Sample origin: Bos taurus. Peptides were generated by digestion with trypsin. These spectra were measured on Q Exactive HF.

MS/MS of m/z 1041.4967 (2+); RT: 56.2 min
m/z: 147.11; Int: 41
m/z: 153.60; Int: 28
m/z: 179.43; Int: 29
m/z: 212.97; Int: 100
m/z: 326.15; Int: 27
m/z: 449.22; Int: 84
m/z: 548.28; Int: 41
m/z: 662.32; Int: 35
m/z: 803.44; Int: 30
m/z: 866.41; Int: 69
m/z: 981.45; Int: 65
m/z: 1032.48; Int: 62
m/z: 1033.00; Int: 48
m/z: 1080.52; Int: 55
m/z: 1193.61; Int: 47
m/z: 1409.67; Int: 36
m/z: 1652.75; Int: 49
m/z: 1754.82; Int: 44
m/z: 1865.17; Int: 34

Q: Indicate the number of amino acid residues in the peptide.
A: Length: 19 residues.

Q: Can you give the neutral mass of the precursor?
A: 2080.979 Da, which is the difference m/z − 1.00728 multiplied by 2.

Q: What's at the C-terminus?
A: K = lysine.

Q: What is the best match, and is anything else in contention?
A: QTVTGGESEIVDGFNVC[Propionamide]QK (firm, 99%)

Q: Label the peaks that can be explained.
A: y1 147.11; y3 449.22; y4 548.28; y5 662.32; y7 866.41; y8 981.45; parent-H2O++ 1032.48; parent-NH3++ 1033.00; y9 1080.52; y10 1193.61; y12 1409.67; y15 1652.75

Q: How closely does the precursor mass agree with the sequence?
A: Since the calculated m/z is 1041.4940, the error works out to +2.6 ppm.

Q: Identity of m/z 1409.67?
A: Peak m/z 1409.67 -> y12: the last 12 residues (SEIVDGFNVCQK), charge 1+.

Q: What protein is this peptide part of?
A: gamma-butyrobetaine dioxygenase (BBOX1, F1N4U6), residues 222 to 240.